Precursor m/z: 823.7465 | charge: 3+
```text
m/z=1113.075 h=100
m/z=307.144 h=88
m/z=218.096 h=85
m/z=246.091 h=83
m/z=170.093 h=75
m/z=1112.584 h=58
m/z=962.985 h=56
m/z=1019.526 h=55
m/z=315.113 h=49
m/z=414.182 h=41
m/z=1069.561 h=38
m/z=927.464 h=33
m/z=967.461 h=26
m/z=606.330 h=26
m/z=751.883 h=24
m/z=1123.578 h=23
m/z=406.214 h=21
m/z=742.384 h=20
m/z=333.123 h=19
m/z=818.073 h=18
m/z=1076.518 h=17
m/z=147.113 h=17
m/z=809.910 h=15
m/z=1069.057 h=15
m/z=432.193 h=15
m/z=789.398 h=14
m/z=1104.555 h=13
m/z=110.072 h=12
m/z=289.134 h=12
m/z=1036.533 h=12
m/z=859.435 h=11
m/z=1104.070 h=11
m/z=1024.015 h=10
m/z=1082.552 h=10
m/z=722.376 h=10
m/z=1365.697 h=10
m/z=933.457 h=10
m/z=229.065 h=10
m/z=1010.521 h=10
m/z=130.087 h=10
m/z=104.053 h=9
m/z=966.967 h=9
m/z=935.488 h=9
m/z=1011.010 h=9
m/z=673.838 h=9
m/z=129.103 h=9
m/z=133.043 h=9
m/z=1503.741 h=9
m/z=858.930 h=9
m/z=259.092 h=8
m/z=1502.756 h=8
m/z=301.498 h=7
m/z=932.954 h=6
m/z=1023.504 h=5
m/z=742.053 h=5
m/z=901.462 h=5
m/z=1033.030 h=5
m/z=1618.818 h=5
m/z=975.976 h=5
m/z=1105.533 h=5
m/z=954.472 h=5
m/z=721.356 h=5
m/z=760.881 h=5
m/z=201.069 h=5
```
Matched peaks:
- 147.113: y1 +K
- 307.144: y2 +C(cam)
- 406.214: y3 +V
- 606.330: y5 +SL
- 721.356: y6 +D
- 935.488: y8 +LT
- 1036.533: y9 +T
- 1123.578: y10 +S
- 1365.697: y12 +GK(cam)
- 1502.756: y13 +H
- 751.883: y13²⁺
- 858.930: y15²⁺ +VD
- 927.464: y16²⁺ +H
- 962.985: y17²⁺ +A
- 1019.526: y18²⁺ +I
- 1069.057: y19²⁺ +V
- 1112.584: y20²⁺ +S
- 742.053: y20³⁺
- 246.091: b2 +NM
- 333.123: b3 +S
- 432.193: b4 +V
- 967.461: b9
- 673.838: b12²⁺ +HGK(cam)
- 975.976: b18²⁺
- 129.103: y1-H2O
- 130.087: y1-NH3
- 289.134: y2-H2O
- 954.472: y17-NH3²⁺
- 1010.521: y18-H2O²⁺
- 1011.010: y18-NH3²⁺
- 1104.070: y20-NH3²⁺
- 229.065: b2-NH3
- 315.113: b3-H2O
- 414.182: b4-H2O
- 966.967: b18-H2O²⁺
- 1023.504: b19-H2O²⁺
- 1024.015: b19-NH3²⁺
- 218.096: a2
- 818.073: precursor-NH3³⁺
- 104.053: Imm-M
- 110.072: Imm-H
- 133.043: Imm-C(cam)
- 859.435: y15²⁺ isotope
Candidate sequences:
1) NMSVIAHVDHGK(cam)STLTDSLVC(cam)K: 65%
2) NMSVIAHVDH(cam)GKSTLTDSLVC(cam)K: 5%
The fragments leave the site open.

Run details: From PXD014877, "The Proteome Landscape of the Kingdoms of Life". Sample details: organism: Gallus gallus; fraction: high-pH fraction 7. The enzyme used for digestion was trypsin. Acquisition: HCD on Q Exactive.